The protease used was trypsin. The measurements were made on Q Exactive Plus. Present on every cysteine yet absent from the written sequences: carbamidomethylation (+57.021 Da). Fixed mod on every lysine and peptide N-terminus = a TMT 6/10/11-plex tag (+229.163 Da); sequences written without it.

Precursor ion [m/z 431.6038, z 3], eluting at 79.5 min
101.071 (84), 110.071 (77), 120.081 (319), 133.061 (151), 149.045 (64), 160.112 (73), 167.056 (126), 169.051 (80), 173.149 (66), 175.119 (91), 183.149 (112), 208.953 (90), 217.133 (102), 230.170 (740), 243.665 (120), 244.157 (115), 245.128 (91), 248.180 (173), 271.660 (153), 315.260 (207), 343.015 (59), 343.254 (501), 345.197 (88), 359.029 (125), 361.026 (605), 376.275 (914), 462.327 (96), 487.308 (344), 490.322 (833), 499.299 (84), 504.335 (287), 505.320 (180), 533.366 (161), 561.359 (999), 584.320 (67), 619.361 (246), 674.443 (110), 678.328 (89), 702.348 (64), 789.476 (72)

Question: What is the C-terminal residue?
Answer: Lysine, symbol K.

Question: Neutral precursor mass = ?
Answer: The calculation (m/z − 1.00728) × 3 returns 1291.790 Da.

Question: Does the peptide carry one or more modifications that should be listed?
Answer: Modifications to report: none.

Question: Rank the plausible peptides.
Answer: IFALDQK [99%]

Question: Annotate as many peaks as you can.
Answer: 101.071 is immonium Q | 120.081 is immonium F | 230.170 is tag ion | 244.157 is y2-NH3^2+ | 315.260 is a1 | 343.254 is b1 | 376.275 is y1 | 462.327 is a2 | 487.308 is y2-NH3 | 490.322 is b2 | 504.335 is y2 | 533.366 is a3 | 561.359 is b3 | 619.361 is y3 | 674.443 is b4 | 789.476 is b5